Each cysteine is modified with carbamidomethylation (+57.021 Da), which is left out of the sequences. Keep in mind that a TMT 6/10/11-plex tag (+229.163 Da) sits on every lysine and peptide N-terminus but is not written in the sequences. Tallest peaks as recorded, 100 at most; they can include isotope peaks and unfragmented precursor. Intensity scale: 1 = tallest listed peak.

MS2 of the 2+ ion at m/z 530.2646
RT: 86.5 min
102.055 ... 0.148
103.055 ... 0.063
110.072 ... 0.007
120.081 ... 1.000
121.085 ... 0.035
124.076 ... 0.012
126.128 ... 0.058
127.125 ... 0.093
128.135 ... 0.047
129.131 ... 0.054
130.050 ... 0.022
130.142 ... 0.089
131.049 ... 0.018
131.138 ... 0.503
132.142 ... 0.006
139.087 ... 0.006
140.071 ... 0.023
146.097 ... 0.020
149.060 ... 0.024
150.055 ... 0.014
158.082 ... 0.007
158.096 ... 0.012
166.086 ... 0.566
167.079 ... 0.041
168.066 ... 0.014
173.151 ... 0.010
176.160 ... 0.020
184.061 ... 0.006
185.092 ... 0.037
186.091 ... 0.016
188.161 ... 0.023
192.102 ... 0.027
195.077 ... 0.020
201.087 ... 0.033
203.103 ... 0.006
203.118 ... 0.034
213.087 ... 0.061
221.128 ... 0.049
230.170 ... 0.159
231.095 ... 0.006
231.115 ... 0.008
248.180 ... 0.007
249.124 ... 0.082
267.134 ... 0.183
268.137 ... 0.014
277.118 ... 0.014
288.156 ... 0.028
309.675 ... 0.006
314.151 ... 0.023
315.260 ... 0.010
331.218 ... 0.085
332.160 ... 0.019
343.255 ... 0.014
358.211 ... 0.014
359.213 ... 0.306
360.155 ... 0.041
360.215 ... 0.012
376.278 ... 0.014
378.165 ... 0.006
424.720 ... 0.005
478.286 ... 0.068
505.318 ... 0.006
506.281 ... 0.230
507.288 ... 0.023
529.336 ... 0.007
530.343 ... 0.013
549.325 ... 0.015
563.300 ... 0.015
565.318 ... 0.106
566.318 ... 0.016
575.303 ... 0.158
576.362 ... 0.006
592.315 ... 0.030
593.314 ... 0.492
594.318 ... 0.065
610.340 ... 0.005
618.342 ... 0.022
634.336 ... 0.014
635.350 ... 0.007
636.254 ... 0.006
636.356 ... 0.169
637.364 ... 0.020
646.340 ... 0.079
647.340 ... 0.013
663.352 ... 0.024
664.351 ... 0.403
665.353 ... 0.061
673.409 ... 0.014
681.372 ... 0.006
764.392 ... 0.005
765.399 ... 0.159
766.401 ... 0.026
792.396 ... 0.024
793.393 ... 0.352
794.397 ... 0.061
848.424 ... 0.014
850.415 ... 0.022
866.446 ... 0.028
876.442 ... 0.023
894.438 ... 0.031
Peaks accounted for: y1 +F 166.09 | y2 +T 267.13 | b1 +E 359.21 | b2 +F 506.28 | b3 +S 593.31 | b4 +A 664.35 | b5 +E 793.39 | b6 +T 894.44 | y2-H2O 249.12 | y3-H2O 378.17 | b3-H2O 575.30 | b4-H2O 646.34 | a1 331.22 | a2 478.29 | a3 565.32 | a4 636.36 | a5 765.40 | a6 866.45 | internal-AE 201.09 | internal-ET-CO 203.10 | internal-ET-H2O 213.09 | internal-ET 231.10 | imm. E 102.06 | imm. F 120.08 | cleaved tag 230.17 | tag reporter 126.13 | tag reporter 127.13 | tag reporter 128.14 | tag reporter 129.13 | tag reporter 130.14 | tag reporter 131.14 | imm. F iso1 121.09 | tag reporter iso1 132.14 | y2 iso1 268.14 | b1 iso1 360.22 | b2 iso1 507.29 | a3 iso1 566.32 | b3 iso1 594.32 | a4 iso1 637.36 | b4-H2O iso1 647.34 | b4 iso1 665.35 | a5 iso1 766.40 | b5 iso1 794.40
Proposed sequence: EFSAETF (prob. 99%)
Mods: only the fixed ones
Chemical formula: C46[13C]4H71N8[15N]O16
Calculated mass: 1058.5123 Da
Intensity explained: 86%
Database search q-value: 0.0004
Protein: Albumin (ALB, P49064)
Residues: 525-531
Organism: Felis catus
Peptide ends: one end was not made by the enzyme
Stretches of unproven order: none

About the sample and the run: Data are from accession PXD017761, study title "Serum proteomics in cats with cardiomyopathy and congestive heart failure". Organism(s): Felis catus. Sample conditions: material: serum. Digestion enzyme: trypsin. Analysis was carried out on Q Exactive.